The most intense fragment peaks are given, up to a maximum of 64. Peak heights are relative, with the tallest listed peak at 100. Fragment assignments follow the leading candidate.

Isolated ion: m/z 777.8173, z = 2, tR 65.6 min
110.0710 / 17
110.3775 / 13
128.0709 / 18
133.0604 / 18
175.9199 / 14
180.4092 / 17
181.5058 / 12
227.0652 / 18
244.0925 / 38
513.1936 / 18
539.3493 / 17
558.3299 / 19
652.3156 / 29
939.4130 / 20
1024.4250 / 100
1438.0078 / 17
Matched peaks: 652.3156: y4; 1024.4250: y7; 244.0925: b2; 227.0652: b2-NH3; 513.1936: b5-H2O
Proposed sequence: DQDTAPC(+57.02)DWYQR (very likely, 90%)
Formula: C65H91N19O24S
Calculated mass: 1553.6205 Da
Precursor error: -0.3 ppm
Matched intensity: 52%
Neutral mass: 1553.620 Da
Stretches of unproven order: D1-Q2, D3-A5, P6-D8, W9-R12

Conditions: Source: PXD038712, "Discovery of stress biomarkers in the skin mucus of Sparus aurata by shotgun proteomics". Derived from Sparus aurata. Conditions of this sample: material: skin mucus; treatment: hypoxia. The proteins were cleaved with trypsin. Instrument for these spectra: Q Exactive.